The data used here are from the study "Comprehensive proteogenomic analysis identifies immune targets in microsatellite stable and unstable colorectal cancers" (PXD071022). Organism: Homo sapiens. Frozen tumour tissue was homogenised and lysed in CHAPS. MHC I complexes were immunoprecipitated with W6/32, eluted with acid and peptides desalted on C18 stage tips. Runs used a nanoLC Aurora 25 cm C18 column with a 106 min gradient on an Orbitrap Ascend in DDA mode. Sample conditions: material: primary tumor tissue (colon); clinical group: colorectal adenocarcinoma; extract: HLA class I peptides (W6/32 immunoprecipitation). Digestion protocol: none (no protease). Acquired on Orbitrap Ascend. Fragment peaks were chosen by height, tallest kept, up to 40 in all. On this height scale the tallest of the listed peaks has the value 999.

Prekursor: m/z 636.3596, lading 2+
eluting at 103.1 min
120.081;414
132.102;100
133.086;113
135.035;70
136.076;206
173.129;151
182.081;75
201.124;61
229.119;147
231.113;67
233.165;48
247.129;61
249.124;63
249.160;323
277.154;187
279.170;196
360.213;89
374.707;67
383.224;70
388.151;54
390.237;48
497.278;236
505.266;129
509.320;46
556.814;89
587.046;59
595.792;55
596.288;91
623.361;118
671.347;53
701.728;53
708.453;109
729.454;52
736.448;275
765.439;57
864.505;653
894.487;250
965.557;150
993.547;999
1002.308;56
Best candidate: VPRGVNLQEFL (0.99)
Modified residues: none | Elemental formula: C58H94N16O16 | Error: +1.0 ppm | Share of listed intensity explained: 55% | Bond coverage: 6 of 10 | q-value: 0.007 | Neutral mass: 1270.705 Da | Order not fixed by the main ion series: V1-V5
Assignments:
* 132.102 = y1
* 279.170 = y2
* 509.320 = b5
* 623.361 = b6
* 736.448 = b7
* 864.505 = b8
* 993.547 = b9
* 497.278 = b9^2
* 360.213 = b7-NH3^2
* 708.453 = a7
* 965.557 = a9
* 120.081 = immonium F